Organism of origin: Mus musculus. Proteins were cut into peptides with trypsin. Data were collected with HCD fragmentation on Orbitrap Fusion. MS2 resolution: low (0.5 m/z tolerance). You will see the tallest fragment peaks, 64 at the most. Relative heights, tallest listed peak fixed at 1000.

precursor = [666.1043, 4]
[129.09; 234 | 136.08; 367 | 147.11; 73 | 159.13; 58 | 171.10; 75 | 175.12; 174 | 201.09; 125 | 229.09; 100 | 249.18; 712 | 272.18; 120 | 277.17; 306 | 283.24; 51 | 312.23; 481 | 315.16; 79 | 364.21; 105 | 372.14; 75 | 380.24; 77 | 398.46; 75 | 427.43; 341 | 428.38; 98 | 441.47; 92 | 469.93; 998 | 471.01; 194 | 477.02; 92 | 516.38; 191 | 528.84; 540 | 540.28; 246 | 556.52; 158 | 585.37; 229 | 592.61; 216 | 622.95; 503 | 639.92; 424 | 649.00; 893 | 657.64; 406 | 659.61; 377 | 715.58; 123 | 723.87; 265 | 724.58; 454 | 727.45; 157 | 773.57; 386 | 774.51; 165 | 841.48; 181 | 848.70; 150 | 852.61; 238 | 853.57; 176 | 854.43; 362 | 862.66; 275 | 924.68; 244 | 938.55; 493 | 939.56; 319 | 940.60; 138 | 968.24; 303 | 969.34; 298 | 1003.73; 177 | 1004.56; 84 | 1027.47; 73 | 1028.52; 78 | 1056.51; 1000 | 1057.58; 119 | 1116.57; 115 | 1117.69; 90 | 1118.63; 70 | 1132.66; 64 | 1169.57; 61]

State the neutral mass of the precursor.
Applying (m/z − 1.00728) × 4 yields 2660.388 Da.

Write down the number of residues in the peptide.
It contains 26 residues.

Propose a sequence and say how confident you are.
{"KADIDLASGSSAVEGKGHPPTQILNR": "99%"}

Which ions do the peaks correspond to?
y1	175.12
b5^2+ or y2-NH3	272.18
b3	315.16
b7^2+	364.21
y8^2+	469.93
y12^2+	659.61
y13^2+	723.87
b7	727.45
y14^2+	773.57
y7	841.48
y16^2+	852.61
b18^2+	862.66
y18^2+	924.68
y8	938.55
y8 13C	939.56
y19^2+	968.24
y20^2+	1003.73
b11-H2O	1027.47
b11-NH3	1028.52
b12	1116.57
y10	1132.66

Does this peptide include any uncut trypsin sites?
The chain stayed uncut after K1 and K16, which makes 2.

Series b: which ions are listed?
b3, b7, b12 and b18.

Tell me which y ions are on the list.
y1, y7, y8, y10, y12, y13, y14, y16, y18, y19 and y20.

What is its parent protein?
OTU domain-containing protein 4 (Otud4, B2RRE7), residues 939 to 964.